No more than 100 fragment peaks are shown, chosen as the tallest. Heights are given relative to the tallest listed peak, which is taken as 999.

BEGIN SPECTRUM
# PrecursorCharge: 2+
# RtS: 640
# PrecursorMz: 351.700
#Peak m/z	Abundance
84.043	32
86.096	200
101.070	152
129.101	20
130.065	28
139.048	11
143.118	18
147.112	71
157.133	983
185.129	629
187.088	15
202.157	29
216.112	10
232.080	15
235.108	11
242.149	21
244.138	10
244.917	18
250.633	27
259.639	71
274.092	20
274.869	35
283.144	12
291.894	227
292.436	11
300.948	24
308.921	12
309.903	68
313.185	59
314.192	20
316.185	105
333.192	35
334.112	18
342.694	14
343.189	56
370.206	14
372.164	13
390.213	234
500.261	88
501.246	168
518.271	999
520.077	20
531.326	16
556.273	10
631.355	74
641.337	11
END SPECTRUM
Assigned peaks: 333.19 y3 +ASR; 390.21 y4 +G; 518.27 y5 +Q; 259.64 y5++; 631.36 y6 +L; 316.19 y6++; 185.13 b2 +AL; 313.19 b3 +Q; 370.21 b4 +G; 244.14 y2-H2O; 500.26 y5-H2O; 501.25 y5-NH3; 250.63 y5-H2O++; 157.13 a2; 342.69 prec-H2O++; 343.19 prec-NH3++; 242.15 internal LQ; 84.04 Q-NH3 immonium; 86.10 L/I immonium; 101.07 Q immonium
Match: ALQGASR (prob. 60%); alternatively another sequence or form (prob. 40%)

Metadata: enzyme=trypsin. Method used for fragmentation: CID.